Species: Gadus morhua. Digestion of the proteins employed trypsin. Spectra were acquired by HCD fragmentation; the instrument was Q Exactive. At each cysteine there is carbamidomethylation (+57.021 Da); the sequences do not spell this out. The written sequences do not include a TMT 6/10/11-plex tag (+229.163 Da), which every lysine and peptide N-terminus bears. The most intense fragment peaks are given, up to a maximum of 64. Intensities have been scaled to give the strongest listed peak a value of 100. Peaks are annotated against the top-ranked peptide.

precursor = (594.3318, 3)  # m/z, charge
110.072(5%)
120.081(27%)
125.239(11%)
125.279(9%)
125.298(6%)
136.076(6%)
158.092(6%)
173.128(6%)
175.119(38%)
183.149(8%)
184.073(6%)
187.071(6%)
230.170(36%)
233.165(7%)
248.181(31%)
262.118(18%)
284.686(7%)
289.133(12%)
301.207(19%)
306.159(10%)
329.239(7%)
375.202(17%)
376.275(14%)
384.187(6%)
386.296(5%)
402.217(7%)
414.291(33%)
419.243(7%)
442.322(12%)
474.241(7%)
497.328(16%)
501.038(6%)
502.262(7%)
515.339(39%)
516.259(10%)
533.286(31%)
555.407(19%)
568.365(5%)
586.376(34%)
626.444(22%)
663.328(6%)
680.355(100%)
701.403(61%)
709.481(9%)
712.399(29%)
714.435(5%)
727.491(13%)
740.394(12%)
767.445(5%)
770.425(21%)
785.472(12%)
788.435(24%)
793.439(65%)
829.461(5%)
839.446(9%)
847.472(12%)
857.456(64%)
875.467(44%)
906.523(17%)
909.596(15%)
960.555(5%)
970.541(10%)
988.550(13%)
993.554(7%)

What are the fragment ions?
- y(1), 175.119
- y(2), 306.159
- y(3), 419.243
- y(4), 533.286
- y(5), 680.355
- y(6), 793.439
- y(7), 906.523
- y(8), 993.554
- b(1), 301.207
- b(2), 414.291
- b(3), 515.339
- b(4), 586.376
- b(5), 701.403
- b(6), 788.435
- b(7), 875.467
- b(8), 988.550
- y(1)-NH3, 158.092
- y(2)-NH3, 289.133
- y(3)-NH3, 402.217
- y(4)-NH3, 516.259
- y(5)-NH3, 663.328
- b(3)-H2O, 497.328
- b(4)-H2O, 568.365
- b(6)-H2O, 770.425
- b(7)-H2O, 857.456
- b(8)-H2O, 970.541
- a(2), 386.296
- a(7), 847.472
- a(8), 960.555
- internal AD, 187.071
- internal FN, 262.118
- internal IFN, 375.202
- imm. F, 120.081
- whole tag, 230.170

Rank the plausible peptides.
1) AITADSSLIFNLMR [99%]

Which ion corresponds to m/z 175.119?
It is y(1) at m/z 175.119: the last residue (R), charge 1+.

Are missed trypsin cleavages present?
No site was missed.

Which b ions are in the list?
b1, b2, b3, b4, b5, b6, b7 and b8.

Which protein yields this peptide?
Proteasome inhibitor PI31 subunit (psmf1, A0A8C4ZDU4), residues 82 to 95.